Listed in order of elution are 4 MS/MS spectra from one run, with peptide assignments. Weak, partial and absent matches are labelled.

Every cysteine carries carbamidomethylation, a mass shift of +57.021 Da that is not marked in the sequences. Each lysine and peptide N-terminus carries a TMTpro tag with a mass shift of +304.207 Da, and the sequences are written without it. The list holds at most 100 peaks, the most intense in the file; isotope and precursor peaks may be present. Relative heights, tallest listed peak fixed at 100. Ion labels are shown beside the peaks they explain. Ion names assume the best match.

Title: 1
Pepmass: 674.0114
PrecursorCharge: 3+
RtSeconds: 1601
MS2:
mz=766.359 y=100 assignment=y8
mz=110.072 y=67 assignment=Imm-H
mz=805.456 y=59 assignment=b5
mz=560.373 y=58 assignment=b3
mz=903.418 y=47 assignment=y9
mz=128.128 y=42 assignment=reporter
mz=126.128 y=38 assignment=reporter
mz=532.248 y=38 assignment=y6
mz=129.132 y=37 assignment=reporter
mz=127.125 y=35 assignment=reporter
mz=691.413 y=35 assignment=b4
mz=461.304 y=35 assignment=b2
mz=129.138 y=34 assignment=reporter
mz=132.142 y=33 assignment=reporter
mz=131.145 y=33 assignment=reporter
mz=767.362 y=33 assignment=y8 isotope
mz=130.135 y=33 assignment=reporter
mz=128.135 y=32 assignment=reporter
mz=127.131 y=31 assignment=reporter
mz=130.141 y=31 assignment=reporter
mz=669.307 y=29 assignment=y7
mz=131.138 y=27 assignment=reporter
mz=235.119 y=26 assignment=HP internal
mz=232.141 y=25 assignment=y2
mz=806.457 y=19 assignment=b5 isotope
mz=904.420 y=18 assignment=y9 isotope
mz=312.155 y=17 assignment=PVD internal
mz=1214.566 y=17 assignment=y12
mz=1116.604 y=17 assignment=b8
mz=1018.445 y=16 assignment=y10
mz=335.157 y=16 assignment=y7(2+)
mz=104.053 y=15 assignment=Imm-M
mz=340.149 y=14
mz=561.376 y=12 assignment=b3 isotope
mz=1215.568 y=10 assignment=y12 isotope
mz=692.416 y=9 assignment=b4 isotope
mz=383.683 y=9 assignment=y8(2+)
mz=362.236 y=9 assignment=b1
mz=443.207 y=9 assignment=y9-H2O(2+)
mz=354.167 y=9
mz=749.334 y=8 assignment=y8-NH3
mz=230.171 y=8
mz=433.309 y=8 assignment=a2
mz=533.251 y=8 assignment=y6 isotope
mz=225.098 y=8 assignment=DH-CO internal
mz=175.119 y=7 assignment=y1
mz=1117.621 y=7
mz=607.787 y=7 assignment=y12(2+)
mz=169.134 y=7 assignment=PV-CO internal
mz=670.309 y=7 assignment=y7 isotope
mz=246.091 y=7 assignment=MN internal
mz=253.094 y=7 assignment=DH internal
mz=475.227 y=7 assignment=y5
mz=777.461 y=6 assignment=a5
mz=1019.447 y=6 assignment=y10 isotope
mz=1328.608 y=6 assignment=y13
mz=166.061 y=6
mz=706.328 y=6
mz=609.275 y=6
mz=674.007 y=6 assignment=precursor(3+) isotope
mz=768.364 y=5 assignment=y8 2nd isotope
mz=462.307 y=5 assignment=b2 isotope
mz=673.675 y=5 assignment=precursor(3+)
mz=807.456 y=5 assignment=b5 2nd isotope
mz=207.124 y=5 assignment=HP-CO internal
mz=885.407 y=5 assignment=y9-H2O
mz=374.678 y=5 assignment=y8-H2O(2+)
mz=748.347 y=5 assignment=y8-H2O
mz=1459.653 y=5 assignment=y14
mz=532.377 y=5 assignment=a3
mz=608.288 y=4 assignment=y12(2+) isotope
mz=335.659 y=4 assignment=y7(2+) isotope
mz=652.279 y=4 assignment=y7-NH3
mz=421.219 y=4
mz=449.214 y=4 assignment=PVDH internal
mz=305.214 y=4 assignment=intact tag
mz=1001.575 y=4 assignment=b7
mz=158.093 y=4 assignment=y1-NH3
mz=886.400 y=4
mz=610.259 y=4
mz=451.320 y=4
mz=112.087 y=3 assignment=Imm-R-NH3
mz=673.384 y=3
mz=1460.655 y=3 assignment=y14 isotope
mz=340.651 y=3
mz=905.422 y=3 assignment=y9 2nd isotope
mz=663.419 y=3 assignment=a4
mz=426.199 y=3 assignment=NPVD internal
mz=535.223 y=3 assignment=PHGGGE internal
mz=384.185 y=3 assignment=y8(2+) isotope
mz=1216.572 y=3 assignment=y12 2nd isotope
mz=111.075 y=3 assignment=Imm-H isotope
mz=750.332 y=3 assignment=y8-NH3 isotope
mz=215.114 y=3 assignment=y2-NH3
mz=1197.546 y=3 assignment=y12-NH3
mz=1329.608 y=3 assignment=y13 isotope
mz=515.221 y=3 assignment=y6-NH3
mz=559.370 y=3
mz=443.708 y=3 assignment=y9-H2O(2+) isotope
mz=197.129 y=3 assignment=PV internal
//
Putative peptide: GVVMNPVDHPHGGGEGR at M+1, very strong
Mods: only the fixed ones
Intensity explained: 95%
Bond coverage: 13 of 16

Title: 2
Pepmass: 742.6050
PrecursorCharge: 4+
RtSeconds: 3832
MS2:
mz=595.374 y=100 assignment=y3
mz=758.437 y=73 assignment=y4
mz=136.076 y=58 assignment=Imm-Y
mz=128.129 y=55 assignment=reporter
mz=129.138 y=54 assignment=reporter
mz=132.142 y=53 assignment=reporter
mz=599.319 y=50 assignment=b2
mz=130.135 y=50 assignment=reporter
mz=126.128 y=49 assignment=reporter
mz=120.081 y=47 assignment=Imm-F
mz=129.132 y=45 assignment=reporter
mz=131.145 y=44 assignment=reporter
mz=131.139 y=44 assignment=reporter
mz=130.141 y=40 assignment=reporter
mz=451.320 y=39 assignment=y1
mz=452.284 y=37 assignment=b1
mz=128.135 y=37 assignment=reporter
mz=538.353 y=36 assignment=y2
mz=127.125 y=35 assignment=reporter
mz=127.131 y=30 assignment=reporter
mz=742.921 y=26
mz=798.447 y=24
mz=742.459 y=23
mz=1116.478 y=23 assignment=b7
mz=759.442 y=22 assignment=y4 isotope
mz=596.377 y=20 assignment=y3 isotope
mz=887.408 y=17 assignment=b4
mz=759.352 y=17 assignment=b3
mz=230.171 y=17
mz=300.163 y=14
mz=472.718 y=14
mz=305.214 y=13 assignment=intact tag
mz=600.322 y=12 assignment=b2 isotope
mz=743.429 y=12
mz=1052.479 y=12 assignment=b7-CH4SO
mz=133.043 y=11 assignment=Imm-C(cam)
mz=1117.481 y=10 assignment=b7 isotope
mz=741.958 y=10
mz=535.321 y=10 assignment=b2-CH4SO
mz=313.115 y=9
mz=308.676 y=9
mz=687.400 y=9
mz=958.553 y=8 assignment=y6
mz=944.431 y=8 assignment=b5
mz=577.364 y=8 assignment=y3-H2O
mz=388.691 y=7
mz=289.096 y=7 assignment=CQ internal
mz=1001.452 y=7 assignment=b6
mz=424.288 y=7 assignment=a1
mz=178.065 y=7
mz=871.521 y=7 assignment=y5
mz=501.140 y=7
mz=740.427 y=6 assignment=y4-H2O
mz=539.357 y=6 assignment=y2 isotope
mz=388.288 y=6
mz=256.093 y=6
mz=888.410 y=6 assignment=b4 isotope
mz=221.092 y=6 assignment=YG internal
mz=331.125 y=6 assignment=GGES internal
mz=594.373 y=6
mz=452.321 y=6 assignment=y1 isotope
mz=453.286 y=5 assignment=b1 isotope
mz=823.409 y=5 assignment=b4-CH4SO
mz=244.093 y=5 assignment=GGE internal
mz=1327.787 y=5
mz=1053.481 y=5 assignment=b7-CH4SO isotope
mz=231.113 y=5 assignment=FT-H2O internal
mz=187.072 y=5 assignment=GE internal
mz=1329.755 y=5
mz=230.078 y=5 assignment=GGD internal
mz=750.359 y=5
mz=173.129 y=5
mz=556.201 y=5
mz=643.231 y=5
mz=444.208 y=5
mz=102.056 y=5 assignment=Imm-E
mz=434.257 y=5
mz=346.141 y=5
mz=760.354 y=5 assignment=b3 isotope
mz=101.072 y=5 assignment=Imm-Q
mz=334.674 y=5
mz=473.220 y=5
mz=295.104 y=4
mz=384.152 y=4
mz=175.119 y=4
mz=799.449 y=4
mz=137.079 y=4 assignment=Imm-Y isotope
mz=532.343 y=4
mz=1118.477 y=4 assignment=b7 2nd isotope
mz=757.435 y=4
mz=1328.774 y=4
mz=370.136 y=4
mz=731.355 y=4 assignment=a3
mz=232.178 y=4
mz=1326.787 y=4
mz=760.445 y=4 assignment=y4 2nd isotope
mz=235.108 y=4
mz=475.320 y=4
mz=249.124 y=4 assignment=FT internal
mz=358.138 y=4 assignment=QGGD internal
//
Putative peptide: FM(ox)CQGGDFTAGNGTGGESIYGSK at M+2, weak or FM(ox)CQGGDFTAGN(deam)GTGGESIYGSK at M+1, very weak

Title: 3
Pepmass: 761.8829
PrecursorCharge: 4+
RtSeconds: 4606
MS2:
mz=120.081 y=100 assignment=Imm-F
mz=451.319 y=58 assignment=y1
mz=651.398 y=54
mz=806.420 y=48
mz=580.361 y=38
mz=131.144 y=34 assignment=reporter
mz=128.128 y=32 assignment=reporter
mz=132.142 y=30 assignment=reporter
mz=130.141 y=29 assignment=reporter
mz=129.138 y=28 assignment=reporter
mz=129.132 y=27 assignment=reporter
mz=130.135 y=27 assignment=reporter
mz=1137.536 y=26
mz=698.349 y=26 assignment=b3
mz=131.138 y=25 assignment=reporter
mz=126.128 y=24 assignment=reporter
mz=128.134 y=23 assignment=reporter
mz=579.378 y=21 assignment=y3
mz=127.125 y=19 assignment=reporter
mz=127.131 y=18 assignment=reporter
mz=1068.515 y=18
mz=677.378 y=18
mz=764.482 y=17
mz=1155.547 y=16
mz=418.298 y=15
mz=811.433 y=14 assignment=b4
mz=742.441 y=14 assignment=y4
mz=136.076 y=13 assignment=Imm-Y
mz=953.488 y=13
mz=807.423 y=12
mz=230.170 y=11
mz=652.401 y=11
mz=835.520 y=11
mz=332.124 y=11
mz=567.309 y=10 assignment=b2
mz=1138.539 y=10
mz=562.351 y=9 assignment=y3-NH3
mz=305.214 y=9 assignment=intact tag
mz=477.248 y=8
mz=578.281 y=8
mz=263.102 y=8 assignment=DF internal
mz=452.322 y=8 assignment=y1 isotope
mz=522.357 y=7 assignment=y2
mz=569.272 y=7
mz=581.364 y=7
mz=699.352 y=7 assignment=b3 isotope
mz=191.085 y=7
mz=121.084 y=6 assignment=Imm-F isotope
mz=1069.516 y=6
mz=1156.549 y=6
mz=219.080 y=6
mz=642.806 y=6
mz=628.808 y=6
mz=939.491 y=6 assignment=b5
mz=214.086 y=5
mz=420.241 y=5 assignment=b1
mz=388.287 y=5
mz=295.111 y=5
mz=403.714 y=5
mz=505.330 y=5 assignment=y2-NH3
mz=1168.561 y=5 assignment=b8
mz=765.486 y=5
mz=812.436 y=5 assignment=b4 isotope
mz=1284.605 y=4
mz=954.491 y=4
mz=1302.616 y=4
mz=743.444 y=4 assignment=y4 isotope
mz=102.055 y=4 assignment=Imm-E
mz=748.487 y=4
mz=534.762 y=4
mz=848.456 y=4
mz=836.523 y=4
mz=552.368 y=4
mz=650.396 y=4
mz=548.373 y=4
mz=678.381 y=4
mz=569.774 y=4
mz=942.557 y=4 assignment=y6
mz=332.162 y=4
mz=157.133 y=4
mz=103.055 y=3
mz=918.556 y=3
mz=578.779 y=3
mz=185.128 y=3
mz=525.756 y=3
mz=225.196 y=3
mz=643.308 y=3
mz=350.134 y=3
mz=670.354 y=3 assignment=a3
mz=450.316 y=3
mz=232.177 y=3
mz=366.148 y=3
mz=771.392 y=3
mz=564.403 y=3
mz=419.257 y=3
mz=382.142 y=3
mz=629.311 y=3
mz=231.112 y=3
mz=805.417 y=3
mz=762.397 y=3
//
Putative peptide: DFMIQGGDFTEGN(deam)GTGGISIYGAK, strong
Mods: deamidation on N13
Precursor mass error: -2.3 ppm
Intensity explained: 56%
Bond coverage: 11 of 23

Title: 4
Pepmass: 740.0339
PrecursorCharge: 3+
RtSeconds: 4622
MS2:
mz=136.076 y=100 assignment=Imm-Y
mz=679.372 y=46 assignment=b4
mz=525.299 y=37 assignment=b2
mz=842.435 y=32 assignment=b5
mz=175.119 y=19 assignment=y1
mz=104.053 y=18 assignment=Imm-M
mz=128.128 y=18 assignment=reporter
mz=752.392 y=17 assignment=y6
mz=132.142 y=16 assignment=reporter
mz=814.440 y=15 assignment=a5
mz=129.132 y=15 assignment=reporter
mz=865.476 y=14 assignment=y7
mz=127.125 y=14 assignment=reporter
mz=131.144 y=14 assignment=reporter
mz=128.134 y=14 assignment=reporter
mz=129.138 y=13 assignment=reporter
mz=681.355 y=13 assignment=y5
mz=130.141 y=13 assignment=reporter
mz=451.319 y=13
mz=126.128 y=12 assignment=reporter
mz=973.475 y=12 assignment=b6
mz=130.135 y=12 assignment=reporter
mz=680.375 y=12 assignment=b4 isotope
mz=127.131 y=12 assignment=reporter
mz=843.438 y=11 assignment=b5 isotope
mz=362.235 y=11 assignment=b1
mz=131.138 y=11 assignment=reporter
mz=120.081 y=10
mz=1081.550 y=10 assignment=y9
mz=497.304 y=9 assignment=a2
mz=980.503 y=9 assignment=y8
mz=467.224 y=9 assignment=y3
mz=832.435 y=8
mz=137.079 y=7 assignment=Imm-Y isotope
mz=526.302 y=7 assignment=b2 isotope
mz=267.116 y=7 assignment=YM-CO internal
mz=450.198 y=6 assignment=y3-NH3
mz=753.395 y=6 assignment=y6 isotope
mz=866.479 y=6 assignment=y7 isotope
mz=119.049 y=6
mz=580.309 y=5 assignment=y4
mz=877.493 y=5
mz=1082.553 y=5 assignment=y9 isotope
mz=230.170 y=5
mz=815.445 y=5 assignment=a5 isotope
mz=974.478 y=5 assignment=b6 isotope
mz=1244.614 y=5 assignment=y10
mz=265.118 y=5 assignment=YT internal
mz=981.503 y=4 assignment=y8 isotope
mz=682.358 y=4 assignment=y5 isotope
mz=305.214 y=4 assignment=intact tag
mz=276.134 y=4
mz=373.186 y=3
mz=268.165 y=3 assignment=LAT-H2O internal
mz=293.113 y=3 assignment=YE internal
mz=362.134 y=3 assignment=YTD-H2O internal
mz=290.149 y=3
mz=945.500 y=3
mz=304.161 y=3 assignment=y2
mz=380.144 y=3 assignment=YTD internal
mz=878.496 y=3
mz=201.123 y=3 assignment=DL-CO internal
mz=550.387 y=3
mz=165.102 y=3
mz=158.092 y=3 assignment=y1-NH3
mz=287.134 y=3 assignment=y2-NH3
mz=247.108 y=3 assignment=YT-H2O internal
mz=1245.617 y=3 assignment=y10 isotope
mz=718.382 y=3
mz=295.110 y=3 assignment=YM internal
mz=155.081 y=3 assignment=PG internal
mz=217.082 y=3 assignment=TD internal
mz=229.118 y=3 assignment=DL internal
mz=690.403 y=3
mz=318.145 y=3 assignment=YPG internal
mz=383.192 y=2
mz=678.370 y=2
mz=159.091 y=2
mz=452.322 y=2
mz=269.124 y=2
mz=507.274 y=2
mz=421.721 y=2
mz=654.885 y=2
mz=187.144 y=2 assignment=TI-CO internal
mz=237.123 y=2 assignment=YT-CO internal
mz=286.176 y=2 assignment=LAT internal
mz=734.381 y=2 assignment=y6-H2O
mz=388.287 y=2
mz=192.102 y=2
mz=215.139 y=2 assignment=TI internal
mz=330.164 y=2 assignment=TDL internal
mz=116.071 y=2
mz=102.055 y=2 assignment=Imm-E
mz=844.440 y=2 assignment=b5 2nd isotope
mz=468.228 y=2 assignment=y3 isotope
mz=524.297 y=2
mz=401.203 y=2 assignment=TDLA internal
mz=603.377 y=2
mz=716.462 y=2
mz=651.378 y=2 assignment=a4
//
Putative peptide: GYPGYMYTDLATIYER at M+1, very strong
Mods: only the fixed ones
Intensity explained: 87%
Bond coverage: 14 of 15

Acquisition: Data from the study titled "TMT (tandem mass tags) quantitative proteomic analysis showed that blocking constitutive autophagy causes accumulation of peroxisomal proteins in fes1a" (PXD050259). The sample under study is from Arabidopsis thaliana. The sample: material: seedlings; medium: MS solid medium. Proteolysis was carried out with trypsin. The spectra come from Q Exactive HF, and fragmentation was by HCD.